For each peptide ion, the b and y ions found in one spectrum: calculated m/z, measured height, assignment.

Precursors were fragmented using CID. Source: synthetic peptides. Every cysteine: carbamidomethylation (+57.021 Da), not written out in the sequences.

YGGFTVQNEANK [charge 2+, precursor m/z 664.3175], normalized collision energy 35
(221.092;7) "b_2";
(261.156;9) "y_2";
(278.114;18) "b_3";
(332.193;13) "y_3";
(425.182;11) "b_4";
(452.230;2) "y_8++";
(461.235;13) "y_4";
(526.230;14) "b_5";
(554.275;9) "y_10++";
(575.278;44) "y_5";
(582.786;6) "y_11++";
(625.298;17) "b_6";
(703.337;90) "y_6";
(753.357;11) "b_7";
(802.405;70) "y_7";
(867.400;4) "b_8";
(903.453;100) "y_8";
(996.442;9) "b_9";
(1050.521;14) "y_9";
(1067.479;7) "b_10";
(1107.543;11) "y_10";
(1164.564;11) "y_11";
(1181.522;11) "b_11"

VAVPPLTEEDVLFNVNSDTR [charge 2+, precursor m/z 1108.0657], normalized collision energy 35
(592.269;4) "y_5";
(691.337;2) "y_6";
(805.380;9) "y_7";
(952.448;9) "y_8";
(973.479;100) "y_17++";
(1023.013;15) "y_18++";
(1051.531;2) "b_10";
(1065.532;9) "y_9";
(1150.599;4) "b_11";
(1164.601;4) "y_10";
(1263.683;4) "b_12";
(1279.628;2) "y_11";
(1408.670;2) "y_12";
(1410.751;4) "b_13";
(1537.713;2) "y_13";
(1638.761;2) "y_14";
(1945.950;2) "y_17"

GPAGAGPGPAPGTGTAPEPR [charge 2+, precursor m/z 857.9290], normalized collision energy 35
(272.172;14) "y_2";
(354.177;4) "b_5";
(411.199;6) "b_6";
(491.751;5) "y_10++";
(498.267;16) "y_4";
(508.251;2) "b_7";
(565.273;3) "b_8";
(569.304;7) "y_5";
(575.796;3) "y_12++";
(604.307;2) "y_13++";
(652.833;44) "y_14++";
(662.326;3) "b_9";
(670.352;3) "y_6";
(681.344;48) "y_15++";
(716.863;10) "y_16++";
(727.373;10) "y_7";
(733.363;18) "b_10";
(745.373;14) "y_17++";
(780.892;3) "y_18++";
(828.421;3) "y_8";
(829.418;4) "y_19++";
(830.416;1) "b_11";
(885.442;3) "y_9";
(982.495;100) "y_10";
(988.485;3) "b_13";
(1053.532;4) "y_11";
(1146.554;3) "b_15";
(1150.585;36) "y_12";
(1207.607;9) "y_13";
(1217.591;9) "b_16";
(1304.659;45) "y_14";
(1361.681;21) "y_15";
(1432.718;2) "y_16";
(1443.686;18) "b_18";
(1489.739;2) "y_17";
(1560.776;2) "y_18"

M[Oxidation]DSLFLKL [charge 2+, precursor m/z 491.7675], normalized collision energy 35
(260.197;91) "y_2";
(260.678;11) "y_4++";
(263.070;42) "b_2";
(350.102;16) "b_3";
(360.736;7) "y_6++";
(373.281;49) "y_3";
(418.250;5) "y_7++";
(426.220;80) "b_7++";
(463.186;42) "b_4";
(520.349;64) "y_4";
(610.254;29) "b_5";
(633.433;29) "y_5";
(720.465;58) "y_6";
(723.338;100) "b_6";
(835.492;11) "y_7";
(851.433;45) "b_7"

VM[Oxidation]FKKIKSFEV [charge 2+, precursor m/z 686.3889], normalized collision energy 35
(247.129;11) "y_2";
(382.230;2) "b_6++";
(394.197;8) "y_3";
(425.755;3) "y_7++";
(446.278;5) "b_7++";
(481.229;6) "y_4";
(489.794;4) "b_8++";
(522.274;6) "b_4";
(563.328;44) "b_9++";
(609.324;27) "y_5";
(627.849;100) "b_10++";
(636.855;74) "y_10++";
(650.369;61) "b_5";
(722.408;11) "y_6";
(763.453;16) "b_6";
(850.503;25) "y_7";
(891.548;17) "b_7";
(978.598;17) "y_8";
(1125.667;34) "y_9"

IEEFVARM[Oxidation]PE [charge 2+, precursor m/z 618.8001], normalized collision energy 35
(243.134;14) "b_2";
(245.113;45) "y_2";
(359.681;2) "y_6++";
(372.177;11) "b_3";
(392.149;16) "y_3";
(496.747;11) "b_8++";
(497.737;7) "y_8++";
(519.245;12) "b_4";
(545.273;5) "b_9++";
(548.250;36) "y_4";
(562.258;6) "y_9++";
(689.350;14) "b_6";
(718.355;30) "y_6";
(845.452;25) "b_7";
(865.424;22) "y_7";
(992.487;100) "b_8";
(994.466;33) "y_8";
(1123.509;2) "y_9"

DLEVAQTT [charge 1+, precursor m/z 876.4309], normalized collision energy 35
(349.172;3) "y_3";
(358.161;7) "b_3";
(420.209;3) "y_4";
(457.229;13) "b_4";
(519.277;5) "y_5";
(528.266;25) "b_5";
(648.320;4) "y_6";
(656.325;35) "b_6";
(757.373;100) "b_7";
(761.404;2) "y_7"

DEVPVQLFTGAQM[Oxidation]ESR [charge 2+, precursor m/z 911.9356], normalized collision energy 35
(344.145;1) "b_3";
(538.229;3) "y_4";
(540.266;1) "b_5";
(642.306;2) "y_11++";
(666.288;6) "y_5";
(668.325;3) "b_6";
(737.325;4) "y_6";
(740.367;100) "y_13++";
(781.409;10) "b_7";
(789.901;12) "y_14++";
(794.346;15) "y_7";
(895.394;13) "y_8";
(928.477;4) "b_8";
(1029.525;6) "b_9";
(1042.462;16) "y_9";
(1086.547;2) "b_10";
(1155.546;9) "y_10";
(1157.584;5) "b_11";
(1283.605;6) "y_11";
(1285.642;2) "b_12";
(1479.726;7) "y_13";
(1648.752;1) "b_15"

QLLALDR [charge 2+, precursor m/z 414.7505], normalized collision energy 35
(175.119;6) "y_1";
(242.150;19) "b_2";
(290.146;82) "y_2";
(294.179;30) "y_5++";
(355.234;8) "b_3";
(403.230;100) "y_3";
(426.271;3) "b_4";
(474.267;67) "y_4";
(587.351;41) "y_5";
(654.382;2) "b_6"

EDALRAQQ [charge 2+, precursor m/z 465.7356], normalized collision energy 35
(147.076;93) "y_1";
(245.077;7) "b_2";
(275.135;39) "y_2";
(316.114;14) "b_3";
(328.672;21) "b_6++";
(343.701;18) "y_6++";
(346.172;46) "y_3";
(392.701;14) "b_7++";
(401.214;14) "y_7++";
(429.198;18) "b_4";
(502.273;100) "y_4";
(585.299;18) "b_5";
(615.357;36) "y_5";
(656.336;11) "b_6";
(686.394;21) "y_6";
(784.395;57) "b_7"

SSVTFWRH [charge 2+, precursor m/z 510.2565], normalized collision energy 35
(156.077;16) "y_1";
(175.071;15) "b_2";
(274.140;7) "b_3";
(312.178;24) "y_2";
(323.166;5) "y_4++";
(373.690;41) "y_5++";
(375.187;21) "b_4";
(423.224;92) "y_6++";
(432.722;3) "b_7++";
(466.741;14) "y_7++";
(498.257;92) "y_3";
(522.256;2) "b_5";
(645.326;85) "y_4";
(708.335;3) "b_6";
(746.373;100) "y_5";
(845.442;14) "y_6";
(864.436;65) "b_7"

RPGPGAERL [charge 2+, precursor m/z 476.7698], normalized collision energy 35
(254.161;100) "b_2";
(288.203;47) "y_2";
(311.183;7) "b_3";
(321.682;12) "y_6++";
(350.193;2) "y_7++";
(398.719;23) "y_8++";
(411.222;100) "b_8++";
(465.257;7) "b_5";
(536.294;16) "b_6";
(545.304;5) "y_5";
(642.357;14) "y_6";
(665.337;79) "b_7";
(699.378;60) "y_7";
(796.431;70) "y_8"

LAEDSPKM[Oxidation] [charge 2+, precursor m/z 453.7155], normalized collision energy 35
(166.053;9) "y_1";
(185.128;46) "b_2";
(294.148;4) "y_2";
(314.171;17) "b_3";
(361.655;12) "y_6++";
(371.193;2) "b_7++";
(391.201;23) "y_3";
(397.173;6) "y_7++";
(429.198;15) "b_4";
(478.233;22) "y_4";
(516.230;8) "b_5";
(593.260;38) "y_5";
(722.303;100) "y_6";
(741.378;10) "b_7";
(793.340;16) "y_7"

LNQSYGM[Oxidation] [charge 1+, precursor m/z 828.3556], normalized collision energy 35
(356.193;10) "b_3";
(386.138;31) "y_3";
(443.225;23) "b_4";
(473.170;37) "y_4";
(601.229;69) "y_5";
(606.288;100) "b_5";
(663.310;61) "b_6";
(715.272;12) "y_6"